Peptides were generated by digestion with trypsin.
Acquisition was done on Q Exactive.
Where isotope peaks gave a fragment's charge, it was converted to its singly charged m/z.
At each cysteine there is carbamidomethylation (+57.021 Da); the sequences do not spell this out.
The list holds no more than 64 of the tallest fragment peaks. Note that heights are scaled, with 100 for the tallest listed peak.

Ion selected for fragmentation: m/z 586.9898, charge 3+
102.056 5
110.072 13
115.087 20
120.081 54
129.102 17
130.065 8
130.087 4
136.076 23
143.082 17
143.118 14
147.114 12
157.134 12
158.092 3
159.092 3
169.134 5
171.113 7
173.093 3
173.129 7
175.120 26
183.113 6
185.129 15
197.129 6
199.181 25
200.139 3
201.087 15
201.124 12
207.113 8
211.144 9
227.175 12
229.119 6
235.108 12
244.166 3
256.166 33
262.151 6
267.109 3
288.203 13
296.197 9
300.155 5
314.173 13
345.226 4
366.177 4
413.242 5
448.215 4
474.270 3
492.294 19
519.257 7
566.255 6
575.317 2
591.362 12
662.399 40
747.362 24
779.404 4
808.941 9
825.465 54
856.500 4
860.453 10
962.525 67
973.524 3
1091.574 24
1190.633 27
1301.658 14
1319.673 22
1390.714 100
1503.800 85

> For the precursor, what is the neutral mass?
1757.948 Da, which is the difference m/z − 1.00728 multiplied by 3.

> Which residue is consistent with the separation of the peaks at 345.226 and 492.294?
The observed gap, 147.068, agrees with the residue mass of phenylalanine (F), 147.068.

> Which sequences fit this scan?
AAILAEVEHYAVFGLR (near certain, 99%)

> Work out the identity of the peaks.
102.056 imm(E) | 110.072 imm(H) | 115.087 a2 | 120.081 imm(F) | 136.076 imm(Y) | 143.082 b2 | 143.118 AV-28 internal | 157.134 AI-28 internal | 158.092 y1-17 | 171.113 AV internal | 173.093 AE-28 internal | 175.120 y1 | 185.129 AI internal | 199.181 IL-28 internal | 201.087 AE internal | 201.124 EV-28 internal | 207.113 YA-28 internal | 227.175 IL internal | 229.119 EV internal | 235.108 YA internal | 256.166 b3 | 267.109 EH internal | 288.203 y2 | 300.155 AEV internal | 314.173 LAE internal | 345.226 y3 | 366.177 VEH internal | 413.242 LAEV internal | 492.294 y4 | 591.362 y5 | 662.399 y6 | 808.941 y14(2+) | 825.465 y7 | 962.525 y8 | 1091.574 y9 | 1190.633 y10 | 1301.658 y11-18 | 1319.673 y11 | 1390.714 y12 | 1503.800 y13

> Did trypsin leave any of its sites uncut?
Count: 0.